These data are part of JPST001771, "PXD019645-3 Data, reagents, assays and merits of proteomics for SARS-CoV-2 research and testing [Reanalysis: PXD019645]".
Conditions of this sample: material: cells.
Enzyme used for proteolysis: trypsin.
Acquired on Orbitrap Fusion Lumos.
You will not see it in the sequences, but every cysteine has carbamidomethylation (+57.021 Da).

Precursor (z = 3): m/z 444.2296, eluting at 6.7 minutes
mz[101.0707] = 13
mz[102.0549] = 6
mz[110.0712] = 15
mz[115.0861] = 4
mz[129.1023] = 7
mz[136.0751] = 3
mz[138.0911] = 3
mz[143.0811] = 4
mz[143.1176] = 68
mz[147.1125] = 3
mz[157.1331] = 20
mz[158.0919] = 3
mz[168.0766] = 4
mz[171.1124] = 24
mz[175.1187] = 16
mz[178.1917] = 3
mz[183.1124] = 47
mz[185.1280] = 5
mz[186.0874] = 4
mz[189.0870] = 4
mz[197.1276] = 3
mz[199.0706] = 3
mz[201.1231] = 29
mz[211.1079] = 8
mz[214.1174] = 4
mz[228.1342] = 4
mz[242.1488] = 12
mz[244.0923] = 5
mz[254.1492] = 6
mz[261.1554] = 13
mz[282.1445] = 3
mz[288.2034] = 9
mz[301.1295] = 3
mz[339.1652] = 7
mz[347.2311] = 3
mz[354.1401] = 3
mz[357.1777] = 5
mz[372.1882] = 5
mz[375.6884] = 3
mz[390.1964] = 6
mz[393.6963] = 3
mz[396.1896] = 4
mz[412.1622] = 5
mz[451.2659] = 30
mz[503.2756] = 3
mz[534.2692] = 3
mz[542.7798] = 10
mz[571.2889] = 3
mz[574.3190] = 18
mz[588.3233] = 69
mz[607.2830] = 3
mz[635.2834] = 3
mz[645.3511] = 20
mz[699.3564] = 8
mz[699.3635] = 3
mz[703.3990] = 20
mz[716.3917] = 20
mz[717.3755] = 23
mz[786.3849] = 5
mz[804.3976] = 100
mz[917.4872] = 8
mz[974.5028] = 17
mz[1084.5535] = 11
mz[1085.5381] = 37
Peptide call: EVQGISEHYLR
Confidence: 0.99
Calculated monoisotopic mass: 1329.6677 Da
Mass error: -0.6 ppm
Explained intensity: 67%
Bonds covered: 8 of 10
Observed mass: 1329.667 Da
Order not shown by the fragments: E1-Q3
Labelled peaks:
mz[101.0707] = 13 (imm(Q))
mz[102.0549] = 6 (a1)
mz[110.0712] = 15 (imm(H))
mz[115.0861] = 4 (?)
mz[129.1023] = 7 (?)
mz[136.0751] = 3 (imm(Y))
mz[138.0911] = 3 (?)
mz[143.0811] = 4 (?)
mz[143.1176] = 68 (internal GI-CO)
mz[147.1125] = 3 (?)
mz[157.1331] = 20 (?)
mz[158.0919] = 3 (y1-NH3)
mz[168.0766] = 4 (?)
mz[171.1124] = 24 (internal GI)
mz[175.1187] = 16 (y1)
mz[178.1917] = 3 (?)
mz[183.1124] = 47 (?)
mz[185.1280] = 5 (?)
mz[186.0874] = 4 (internal QG)
mz[189.0870] = 4 (?)
mz[197.1276] = 3 (?)
mz[199.0706] = 3 (?)
mz[201.1231] = 29 (a2)
mz[211.1079] = 8 (b2-H2O)
mz[214.1174] = 4 (?)
mz[228.1342] = 4 (internal VQ)
mz[242.1488] = 12 (?)
mz[244.0923] = 5 (?)
mz[254.1492] = 6 (?)
mz[261.1554] = 13 (?)
mz[282.1445] = 3 (?)
mz[288.2034] = 9 (y2)
mz[301.1295] = 3 (internal HY)
mz[339.1652] = 7 (b3-H2O)
mz[347.2311] = 3 (?)
mz[354.1401] = 3 (internal SEH)
mz[357.1777] = 5 (b3)
mz[372.1882] = 5 (?)
mz[375.6884] = 3 (?)
mz[390.1964] = 6 (?)
mz[393.6963] = 3 (y6-H2O++)
mz[396.1896] = 4 (b4-H2O)
mz[412.1622] = 5 (?)
mz[451.2659] = 30 (y3)
mz[503.2756] = 3 (?)
mz[534.2692] = 3 (?)
mz[542.7798] = 10 (y9-H2O++)
mz[571.2889] = 3 (y4-NH3)
mz[574.3190] = 18 (?)
mz[588.3233] = 69 (y4)
mz[607.2830] = 3 (?)
mz[635.2834] = 3 (?)
mz[645.3511] = 20 (?)
mz[699.3564] = 8 (y5-H2O)
mz[699.3635] = 3 (?)
mz[703.3990] = 20 (?)
mz[716.3917] = 20 (?)
mz[717.3755] = 23 (y5)
mz[786.3849] = 5 (y6-H2O)
mz[804.3976] = 100 (y6)
mz[917.4872] = 8 (y7)
mz[974.5028] = 17 (y8)
mz[1084.5535] = 11 (y9-H2O)
mz[1085.5381] = 37 (y9-NH3)